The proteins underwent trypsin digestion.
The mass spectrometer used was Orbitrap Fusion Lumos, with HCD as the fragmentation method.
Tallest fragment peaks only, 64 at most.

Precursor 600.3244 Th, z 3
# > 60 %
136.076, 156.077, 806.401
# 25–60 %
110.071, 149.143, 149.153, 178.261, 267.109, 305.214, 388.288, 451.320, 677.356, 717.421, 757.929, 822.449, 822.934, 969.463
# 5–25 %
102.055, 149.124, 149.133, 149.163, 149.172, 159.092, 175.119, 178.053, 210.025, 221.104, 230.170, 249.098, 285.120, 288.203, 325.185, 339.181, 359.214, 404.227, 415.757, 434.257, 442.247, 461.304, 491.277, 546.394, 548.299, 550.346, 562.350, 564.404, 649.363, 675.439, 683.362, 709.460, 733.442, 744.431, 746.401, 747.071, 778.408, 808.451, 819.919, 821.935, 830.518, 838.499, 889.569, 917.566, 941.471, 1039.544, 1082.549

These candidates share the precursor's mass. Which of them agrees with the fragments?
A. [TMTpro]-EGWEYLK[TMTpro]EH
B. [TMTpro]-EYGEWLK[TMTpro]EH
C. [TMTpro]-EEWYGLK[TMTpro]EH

A fits best.

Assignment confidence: confident, 99%
Peak assignments:
156.077	y1 +H
285.120	y2 +E
717.421	y3 +K[TMTpro]
359.214	y3(2+)
415.757	y4(2+) +L
683.362	y8(2+)
434.257	b1 +[TMTpro]-E
491.277	b2 +G
677.356	b3 +W
806.401	b4 +E
969.463	b5 +Y
1082.549	b6 +L
757.929	b7(2+) +K[TMTpro]
822.449	b8(2+) +E
267.109	y2-H2O
649.363	a3
778.408	a4
941.471	a5
546.394	int LK[TMTpro]
562.350	int K[TMTpro]E
675.439	int LK[TMTpro]E
709.460	int YLK[TMTpro]
838.499	int EYLK[TMTpro]
102.055	imm. E
110.071	imm. H
136.076	imm. Y
159.092	imm. W
305.214	whole tag